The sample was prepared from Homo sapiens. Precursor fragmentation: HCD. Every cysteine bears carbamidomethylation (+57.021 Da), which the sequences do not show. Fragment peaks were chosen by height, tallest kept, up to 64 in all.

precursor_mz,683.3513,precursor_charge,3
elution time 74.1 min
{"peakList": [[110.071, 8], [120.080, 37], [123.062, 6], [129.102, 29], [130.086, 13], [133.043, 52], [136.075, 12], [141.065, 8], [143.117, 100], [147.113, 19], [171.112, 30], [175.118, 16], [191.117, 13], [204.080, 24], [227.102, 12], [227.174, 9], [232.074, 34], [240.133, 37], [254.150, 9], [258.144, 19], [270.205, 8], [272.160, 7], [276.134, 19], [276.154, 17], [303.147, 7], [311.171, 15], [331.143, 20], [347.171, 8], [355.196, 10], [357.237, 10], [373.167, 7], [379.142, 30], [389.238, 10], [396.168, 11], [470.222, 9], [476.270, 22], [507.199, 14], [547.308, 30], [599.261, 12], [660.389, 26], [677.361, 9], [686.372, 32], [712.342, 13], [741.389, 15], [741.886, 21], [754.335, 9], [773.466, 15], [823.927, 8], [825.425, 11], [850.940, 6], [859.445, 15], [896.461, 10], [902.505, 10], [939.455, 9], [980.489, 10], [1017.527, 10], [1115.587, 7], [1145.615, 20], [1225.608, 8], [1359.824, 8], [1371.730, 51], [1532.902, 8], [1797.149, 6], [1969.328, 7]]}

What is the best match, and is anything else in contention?
GLCAFQPEKDELLASLEK (confident)

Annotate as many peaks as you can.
{"immonium F": 120.080, "y1-H2O": 129.102, "y1-NH3": 130.086, "immonium C(cam)": 133.043, "a2": 143.117, "y1": 147.113, "b2": 171.112, "internal-CA-CO": 204.080, "internal-PE": 227.102, "internal-LL": 227.174, "internal-CA": 232.074, "internal-LAS-H2O": 254.150, "y2-H2O": 258.144, "internal-LAS": 272.160, "internal-FQ": 276.134, "y2": 276.154, "a3": 303.147, "b3": 331.143, "internal-AFQ": 347.171, "internal-PEK": 355.196, "internal-CAF": 379.142, "y3": 389.238, "internal-PEKD": 470.222, "y4": 476.270, "internal-CAFQ": 507.199, "y5": 547.308, "internal-PEKDE": 599.261, "y6": 660.389, "y12-H2O 2+": 677.361, "y12 2+": 686.372, "y13-H2O 2+": 741.389, "y13-NH3 2+": 741.886, "y7": 773.466, "y14 2+": 823.927, "y15-NH3 2+": 850.940, "y15 2+": 859.445, "y8": 902.505, "y16 2+": 939.455, "y9": 1017.527, "y12": 1371.730}

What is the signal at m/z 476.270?
For m/z 476.270, the assignment is y4: the last 4 residues (SLEK), charge 1+.

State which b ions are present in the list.
b2 and b3.

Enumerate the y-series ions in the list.
y1, y2, y3, y4, y5, y6, y7, y8, y9, y12, y14, y15 and y16.

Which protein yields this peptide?
Protein Niban 3 (NIBAN3, Q86XR2), residues 319 to 336.